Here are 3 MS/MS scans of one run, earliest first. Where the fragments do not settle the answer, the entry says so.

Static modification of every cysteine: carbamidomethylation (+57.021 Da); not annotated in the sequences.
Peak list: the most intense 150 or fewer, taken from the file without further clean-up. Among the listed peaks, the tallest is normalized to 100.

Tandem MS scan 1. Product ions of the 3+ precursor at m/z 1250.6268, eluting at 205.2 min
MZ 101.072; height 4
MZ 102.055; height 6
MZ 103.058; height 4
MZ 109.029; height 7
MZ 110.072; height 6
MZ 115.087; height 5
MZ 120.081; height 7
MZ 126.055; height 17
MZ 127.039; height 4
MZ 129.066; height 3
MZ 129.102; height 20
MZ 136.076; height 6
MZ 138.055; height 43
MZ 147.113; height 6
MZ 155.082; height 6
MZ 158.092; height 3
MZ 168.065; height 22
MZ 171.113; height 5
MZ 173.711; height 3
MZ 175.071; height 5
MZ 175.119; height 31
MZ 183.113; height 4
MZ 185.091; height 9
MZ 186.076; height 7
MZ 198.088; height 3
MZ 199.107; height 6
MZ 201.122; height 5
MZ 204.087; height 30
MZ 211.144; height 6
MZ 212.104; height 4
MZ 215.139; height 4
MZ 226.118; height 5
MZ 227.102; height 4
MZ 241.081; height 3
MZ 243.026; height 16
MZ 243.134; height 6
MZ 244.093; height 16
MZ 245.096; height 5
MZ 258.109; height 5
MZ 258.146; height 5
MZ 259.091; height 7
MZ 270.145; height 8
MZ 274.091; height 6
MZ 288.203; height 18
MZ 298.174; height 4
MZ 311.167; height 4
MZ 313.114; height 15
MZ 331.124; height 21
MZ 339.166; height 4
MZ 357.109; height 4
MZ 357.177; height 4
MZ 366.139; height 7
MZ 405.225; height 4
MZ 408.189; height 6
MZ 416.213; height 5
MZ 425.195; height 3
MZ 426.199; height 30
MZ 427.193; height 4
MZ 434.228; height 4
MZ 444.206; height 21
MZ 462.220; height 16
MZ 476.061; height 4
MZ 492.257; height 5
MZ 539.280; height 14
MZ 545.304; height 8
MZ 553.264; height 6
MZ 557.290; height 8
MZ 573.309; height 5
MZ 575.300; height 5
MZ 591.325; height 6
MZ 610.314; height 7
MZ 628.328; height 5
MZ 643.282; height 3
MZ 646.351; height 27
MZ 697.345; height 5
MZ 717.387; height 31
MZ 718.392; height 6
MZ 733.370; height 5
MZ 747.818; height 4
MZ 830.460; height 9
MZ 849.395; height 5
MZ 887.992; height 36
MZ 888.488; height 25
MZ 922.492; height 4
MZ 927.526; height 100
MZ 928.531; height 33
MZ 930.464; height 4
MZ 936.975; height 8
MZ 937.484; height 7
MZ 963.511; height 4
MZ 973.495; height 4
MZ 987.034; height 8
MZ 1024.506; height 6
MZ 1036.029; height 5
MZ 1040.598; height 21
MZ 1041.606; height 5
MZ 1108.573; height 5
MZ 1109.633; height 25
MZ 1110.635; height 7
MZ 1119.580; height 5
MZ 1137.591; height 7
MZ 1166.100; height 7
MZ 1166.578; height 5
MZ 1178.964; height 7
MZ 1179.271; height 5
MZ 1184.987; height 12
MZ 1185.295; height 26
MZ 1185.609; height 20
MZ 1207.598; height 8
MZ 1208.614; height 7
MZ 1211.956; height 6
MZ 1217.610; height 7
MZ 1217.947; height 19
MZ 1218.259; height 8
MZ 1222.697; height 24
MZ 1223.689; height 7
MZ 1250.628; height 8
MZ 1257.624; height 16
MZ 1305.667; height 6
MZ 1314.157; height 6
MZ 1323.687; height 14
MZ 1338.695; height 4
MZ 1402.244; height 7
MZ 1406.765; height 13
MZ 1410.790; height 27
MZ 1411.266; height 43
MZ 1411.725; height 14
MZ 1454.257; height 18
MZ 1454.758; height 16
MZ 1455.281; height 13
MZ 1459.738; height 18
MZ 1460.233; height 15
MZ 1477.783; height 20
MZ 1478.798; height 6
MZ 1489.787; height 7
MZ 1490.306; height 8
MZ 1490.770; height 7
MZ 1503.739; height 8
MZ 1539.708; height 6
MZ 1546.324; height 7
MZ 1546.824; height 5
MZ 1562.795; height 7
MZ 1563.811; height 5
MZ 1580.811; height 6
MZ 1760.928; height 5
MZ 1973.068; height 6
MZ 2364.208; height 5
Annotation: imm. Q 101.072; imm. E 102.055; imm. H 110.072; int PG 155.082; y1-NH3 158.092; int PT-CO 171.113; b2 175.071; y1 175.119; int SL-H2O 183.113; int SP 185.091; int PT 199.107; int SL 201.122; int LP 211.144; int EL-CO 215.139; int EP 227.102; int EL 243.134; b3-H2O 244.093; b3-H2O isotope 245.096; int QE 258.109; int KE 258.146; y2 288.203; int PSI 298.174; b4-H2O 331.124; int PGHI 405.225; a5 434.228; b5-H2O 444.206; b5 462.220; int PGHIS 492.257; y4 545.304; b6-H2O 557.290; b6 575.300; int PGHISV 591.325; b7-H2O 628.328; y6 717.387; y6 isotope 718.392; b8 733.370; y8 927.526; y8 isotope 928.531; y17-H3PO4 2+ 936.975; y17-H3PO4 2+ isotope 937.484; b20-NH3 2+ 973.495; b11 1024.506; y19-H3PO4 2+ 1036.029; y9 1040.598; y9 isotope 1041.606; b23-H3PO4 2+ 1108.573; y10-H3PO4 1109.633; y10-H3PO4 isotope 1110.635; b12-H2O 1119.580; b12 1137.591; b24-H3PO4 2+ 1166.100; y10 1207.598; b14-H2O 1305.667; b14 1323.687; y27-H3PO4 2+ 1459.738; y27-H3PO4 2+ isotope 1460.233; b16 1580.811; b18-H2O 1760.928
Assignment: SSSSLLASPGHISVKEPTPSIAS(+79.97)DIS(+79.97)LPIATQELR picked at isotope +1 - 0.70 / SSSSLLASPGHISVKEPTPS(+79.97)IASDIS(+79.97)LPIATQELR picked at isotope +1 - 0.20 / SSSSLLASPGHISVKEPT(+79.97)PSIASDIS(+79.97)LPIATQELR picked at isotope +1 - 0.05
Localization is not certain.

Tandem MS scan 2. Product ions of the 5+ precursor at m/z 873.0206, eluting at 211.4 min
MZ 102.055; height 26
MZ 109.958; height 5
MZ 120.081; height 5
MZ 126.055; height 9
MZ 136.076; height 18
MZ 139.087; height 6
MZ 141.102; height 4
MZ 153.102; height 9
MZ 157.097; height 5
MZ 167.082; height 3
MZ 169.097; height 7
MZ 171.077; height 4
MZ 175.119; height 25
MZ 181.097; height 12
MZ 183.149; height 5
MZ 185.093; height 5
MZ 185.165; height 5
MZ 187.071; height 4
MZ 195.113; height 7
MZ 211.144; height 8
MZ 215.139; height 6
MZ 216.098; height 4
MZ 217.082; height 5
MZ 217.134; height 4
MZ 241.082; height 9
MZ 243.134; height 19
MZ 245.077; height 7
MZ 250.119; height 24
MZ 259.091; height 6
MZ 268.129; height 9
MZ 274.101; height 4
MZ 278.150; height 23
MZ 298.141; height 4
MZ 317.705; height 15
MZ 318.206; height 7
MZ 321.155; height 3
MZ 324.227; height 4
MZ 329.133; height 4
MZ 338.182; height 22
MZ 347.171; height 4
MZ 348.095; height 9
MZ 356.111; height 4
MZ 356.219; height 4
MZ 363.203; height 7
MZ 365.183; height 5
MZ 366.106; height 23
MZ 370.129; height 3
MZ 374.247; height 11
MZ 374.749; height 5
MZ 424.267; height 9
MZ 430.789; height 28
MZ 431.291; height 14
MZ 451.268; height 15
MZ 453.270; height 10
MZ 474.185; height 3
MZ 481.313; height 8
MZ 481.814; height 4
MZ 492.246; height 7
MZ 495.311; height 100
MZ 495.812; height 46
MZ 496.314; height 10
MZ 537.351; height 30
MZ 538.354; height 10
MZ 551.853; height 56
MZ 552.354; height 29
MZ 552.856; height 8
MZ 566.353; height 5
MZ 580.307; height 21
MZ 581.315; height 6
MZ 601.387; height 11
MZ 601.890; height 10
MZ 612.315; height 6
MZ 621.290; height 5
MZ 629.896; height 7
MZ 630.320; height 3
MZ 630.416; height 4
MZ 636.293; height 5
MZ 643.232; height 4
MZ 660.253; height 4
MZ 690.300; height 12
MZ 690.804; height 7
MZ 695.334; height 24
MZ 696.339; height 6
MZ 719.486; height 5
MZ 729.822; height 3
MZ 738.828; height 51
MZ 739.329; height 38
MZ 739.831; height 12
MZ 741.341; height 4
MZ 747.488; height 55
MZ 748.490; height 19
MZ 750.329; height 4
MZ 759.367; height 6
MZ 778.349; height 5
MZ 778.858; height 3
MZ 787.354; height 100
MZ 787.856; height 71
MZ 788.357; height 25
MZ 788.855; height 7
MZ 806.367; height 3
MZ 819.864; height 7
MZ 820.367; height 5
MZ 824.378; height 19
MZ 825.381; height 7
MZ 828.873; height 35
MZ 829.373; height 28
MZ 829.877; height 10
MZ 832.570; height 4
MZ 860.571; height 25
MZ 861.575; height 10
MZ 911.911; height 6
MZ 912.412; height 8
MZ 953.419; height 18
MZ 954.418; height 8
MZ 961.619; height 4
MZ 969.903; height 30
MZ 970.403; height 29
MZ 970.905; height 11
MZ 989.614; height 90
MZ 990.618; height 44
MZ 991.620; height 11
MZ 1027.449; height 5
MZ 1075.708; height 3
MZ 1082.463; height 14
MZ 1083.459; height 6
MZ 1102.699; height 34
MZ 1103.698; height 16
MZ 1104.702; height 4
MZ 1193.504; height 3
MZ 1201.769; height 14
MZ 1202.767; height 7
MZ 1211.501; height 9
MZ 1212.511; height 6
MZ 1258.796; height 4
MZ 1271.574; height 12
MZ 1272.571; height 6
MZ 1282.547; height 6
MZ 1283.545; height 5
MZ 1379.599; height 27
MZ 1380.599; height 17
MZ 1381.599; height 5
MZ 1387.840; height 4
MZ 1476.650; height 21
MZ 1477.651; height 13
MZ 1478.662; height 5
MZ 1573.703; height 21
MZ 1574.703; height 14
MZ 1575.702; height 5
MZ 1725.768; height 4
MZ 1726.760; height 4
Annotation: imm. E 102.055; imm. Y 136.076; int PA-CO 141.102; int VG 157.097; int PS-H2O 167.082; int PA 169.097; y1 175.119; int LP-CO 183.149; int PS 185.093; int GE 187.071; int PP 195.113; int LP 211.144; int LE-CO 215.139; int NT 216.098; int ES 217.082; int EE-H2O 241.082; int LE 243.134; int ED 245.077; int EE 259.091; int GES 274.101; int PAE 298.141; b6 2+ 317.705; b6 2+ isotope 318.206; y2-NH3 321.155; int LPL 324.227; y2 338.182; int PST(+79.97)-H2O 348.095; int LLE 356.219; int PPPA 363.203; int PST(+79.97) 366.106; b7 2+ 374.247; b7 2+ isotope 374.749; b4 424.267; b8 2+ 430.789; b8 2+ isotope 431.291; y3 451.268; int PLLE 453.270; int PPPAE 492.246; b9 2+ 495.311; b9 2+ isotope 495.812; b9 2+ 2nd isotope 496.314; b5 537.351; b5 isotope 538.354; b10 2+ 551.853; b10 2+ isotope 552.354; b10 2+ 2nd isotope 552.856; int PLLEL 566.353; y4 580.307; y4 isotope 581.315; b11 2+ 601.387; b11 2+ isotope 601.890; int PPPAEE 621.290; b12 2+ 629.896; y11 2+ 690.300; y11 2+ isotope 690.804; y5 695.334; y5 isotope 696.339; y12-H2O 2+ 729.822; y12 2+ 738.828; y12 2+ isotope 739.329; y12 2+ 2nd isotope 739.831; b7 747.488; b7 isotope 748.490; y13-H2O 2+ 778.349; y13-H2O 2+ isotope 778.858; y13 2+ 787.354; y13 2+ isotope 787.856; y13 2+ 2nd isotope 788.357; y13 2+ 3rd isotope 788.855; y6-H2O 806.367; y6 824.378; y6 isotope 825.381; y14-H3PO4 2+ 828.873; y14-H3PO4 2+ isotope 829.373; y14-H3PO4 2+ 2nd isotope 829.877; b8 860.571; b8 isotope 861.575; y7 953.419; y7 isotope 954.418; a9 961.619; y16 2+ 969.903; y16 2+ isotope 970.403; y16 2+ 2nd isotope 970.905; b9 989.614; b9 isotope 990.618; b9 2nd isotope 991.620; y8 1082.463; y8 isotope 1083.459; b10 1102.699; b10 isotope 1103.698; b10 2nd isotope 1104.702; y9-H2O 1193.504; b11 1201.769; b11 isotope 1202.767; y9 1211.501; y9 isotope 1212.511; b12 1258.796; y10 1282.547; y10 isotope 1283.545; y11 1379.599; y11 isotope 1380.599; y11 2nd isotope 1381.599; b13 1387.840; y12 1476.650; y12 isotope 1477.651; y12 2nd isotope 1478.662; y13 1573.703; y13 isotope 1574.703; y13 2nd isotope 1575.702
Assignment: RPAVLPLLELVGESGNNTSTDGSLPST(+79.97)PPPAEEEEDELYR picked at isotope +2 - 0.80 / RPAVLPLLELVGESGNNTSTDGSLPS(+79.97)TPPPAEEEEDELYR picked at isotope +2 - 0.05 / other - 0.15
Localization is not certain.

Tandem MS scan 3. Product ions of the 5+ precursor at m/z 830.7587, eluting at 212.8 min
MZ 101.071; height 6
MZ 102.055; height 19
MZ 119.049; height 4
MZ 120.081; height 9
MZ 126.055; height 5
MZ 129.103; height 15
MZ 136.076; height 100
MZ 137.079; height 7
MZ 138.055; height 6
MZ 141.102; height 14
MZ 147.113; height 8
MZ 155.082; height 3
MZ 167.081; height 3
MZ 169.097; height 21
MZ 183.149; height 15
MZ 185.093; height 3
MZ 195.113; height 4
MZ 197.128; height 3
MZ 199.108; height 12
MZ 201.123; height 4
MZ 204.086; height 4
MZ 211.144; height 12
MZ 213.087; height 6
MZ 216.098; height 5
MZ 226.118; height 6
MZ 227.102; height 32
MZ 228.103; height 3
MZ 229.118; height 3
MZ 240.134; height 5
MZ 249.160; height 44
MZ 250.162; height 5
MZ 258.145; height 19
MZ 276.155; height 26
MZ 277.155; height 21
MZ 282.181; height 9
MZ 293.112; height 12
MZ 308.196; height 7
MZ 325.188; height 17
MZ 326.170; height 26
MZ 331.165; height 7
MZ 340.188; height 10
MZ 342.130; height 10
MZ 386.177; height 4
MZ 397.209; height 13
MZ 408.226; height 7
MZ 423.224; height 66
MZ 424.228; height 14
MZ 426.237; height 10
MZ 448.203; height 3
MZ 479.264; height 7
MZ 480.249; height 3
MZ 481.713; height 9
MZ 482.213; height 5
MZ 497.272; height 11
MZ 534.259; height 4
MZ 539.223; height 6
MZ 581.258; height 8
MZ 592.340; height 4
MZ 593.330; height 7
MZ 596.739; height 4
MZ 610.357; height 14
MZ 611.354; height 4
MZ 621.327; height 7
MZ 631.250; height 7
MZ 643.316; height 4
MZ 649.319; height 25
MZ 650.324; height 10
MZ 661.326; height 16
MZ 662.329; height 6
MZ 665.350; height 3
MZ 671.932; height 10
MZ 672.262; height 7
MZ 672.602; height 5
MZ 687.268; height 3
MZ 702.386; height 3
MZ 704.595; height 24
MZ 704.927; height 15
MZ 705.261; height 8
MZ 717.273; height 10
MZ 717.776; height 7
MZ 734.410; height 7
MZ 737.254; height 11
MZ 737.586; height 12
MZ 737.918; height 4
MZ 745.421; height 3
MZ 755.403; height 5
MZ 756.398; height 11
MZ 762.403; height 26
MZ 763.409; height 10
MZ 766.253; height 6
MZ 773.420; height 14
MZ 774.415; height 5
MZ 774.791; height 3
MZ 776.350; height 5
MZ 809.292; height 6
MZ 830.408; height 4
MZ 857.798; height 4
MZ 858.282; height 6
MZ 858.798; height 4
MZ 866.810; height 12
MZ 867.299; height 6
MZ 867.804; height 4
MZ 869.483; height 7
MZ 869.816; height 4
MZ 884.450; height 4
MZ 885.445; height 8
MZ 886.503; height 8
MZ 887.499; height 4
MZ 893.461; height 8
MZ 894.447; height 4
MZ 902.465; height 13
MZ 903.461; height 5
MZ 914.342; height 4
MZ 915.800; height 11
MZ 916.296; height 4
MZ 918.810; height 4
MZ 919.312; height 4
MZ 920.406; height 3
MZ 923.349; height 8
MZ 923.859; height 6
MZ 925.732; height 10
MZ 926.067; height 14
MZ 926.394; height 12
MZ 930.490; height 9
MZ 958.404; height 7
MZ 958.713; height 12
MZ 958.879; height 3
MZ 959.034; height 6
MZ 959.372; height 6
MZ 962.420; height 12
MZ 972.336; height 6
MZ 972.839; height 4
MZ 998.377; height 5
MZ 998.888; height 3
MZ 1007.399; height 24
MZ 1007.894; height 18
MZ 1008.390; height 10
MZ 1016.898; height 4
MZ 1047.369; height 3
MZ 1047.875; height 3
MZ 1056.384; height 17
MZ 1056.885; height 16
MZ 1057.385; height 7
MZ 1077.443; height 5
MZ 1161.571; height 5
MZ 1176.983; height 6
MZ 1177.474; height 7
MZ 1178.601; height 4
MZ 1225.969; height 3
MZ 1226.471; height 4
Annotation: imm. E 102.055; y1-H2O 129.103; imm. Y 136.076; imm. Y isotope 137.079; y1 147.113; a2 249.160; a2 isotope 250.162; y2-H2O 258.145; y2 276.155; b2 277.155; int LPA 282.181; int PPL 308.196; int PLN 325.188; int PLD 326.170; y6 2+ 331.165; int PEL 340.188; int DPE 342.130; int DGRG 386.177; int PALD 397.209; int PPLD 423.224; int PPLD isotope 424.228; int PLNT 426.237; y4 448.203; y9 2+ 481.713; y9 2+ isotope 482.213; int PLNTA 497.272; y10 2+ 539.223; y11 2+ 596.739; int PLNTAL 610.357; y12-H3PO4 2+ 631.250; y6-H2O 643.316; int PPLDPE 649.319; int PPLDPE isotope 650.324; y6 661.326; y6 isotope 662.329; int PLDPEL 665.350; b6 702.386; y14-H3PO4 2+ 717.273; y14-H3PO4 2+ isotope 717.776; y20 3+ 737.254; y20 3+ isotope 737.586; y20 3+ 2nd isotope 737.918; a7 745.421; b7-H2O 755.403; b7-NH3 756.398; y14 2+ 766.253; b7 773.420; y15-H3PO4 2+ 774.791; y7 776.350; y16-H3PO4 2+ 858.282; b8-NH3 869.483; b8 886.503; b8 isotope 887.499; y17-H3PO4 2+ 915.800; y17-H3PO4 2+ isotope 916.296; y9 962.420; y18-H3PO4 2+ 972.336; y18-H3PO4 2+ isotope 972.839; y20-H3PO4 2+ 1056.384; y20-H3PO4 2+ isotope 1056.885; y20-H3PO4 2+ 2nd isotope 1057.385; y10 1077.443; b10-NH3 1161.571; b10 1178.601; y23-H3PO4 2+ 1225.969; y23-H3PO4 2+ isotope 1226.471
Assignment: YLPLNTALYEPPLDPELPALDS(+79.97)DGDS(+79.97)DDGEDGRGDEK picked at isotope +1 - 0.99
Explained intensity: 55%
Residues whose order the peaks leave open: Y1-L2, P3-T6, Y9-E10, P11-L17, P18-D23, G24-S26, G29-E30, G32-R33, G34-D35

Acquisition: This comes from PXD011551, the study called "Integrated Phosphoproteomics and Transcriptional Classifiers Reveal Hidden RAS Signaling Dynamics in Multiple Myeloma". The analysed material came from Homo sapiens. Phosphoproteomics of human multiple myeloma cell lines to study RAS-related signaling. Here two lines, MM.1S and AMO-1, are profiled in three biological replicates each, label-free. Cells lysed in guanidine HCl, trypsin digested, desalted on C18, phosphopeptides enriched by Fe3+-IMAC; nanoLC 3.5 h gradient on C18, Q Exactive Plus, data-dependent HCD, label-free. Experimental condition: health: multiple myeloma; strain: AMO-1; extract: phosphopeptide enrichment (Fe3+-IMAC). Digested with trypsin. Data were collected with HCD fragmentation on Q Exactive Plus.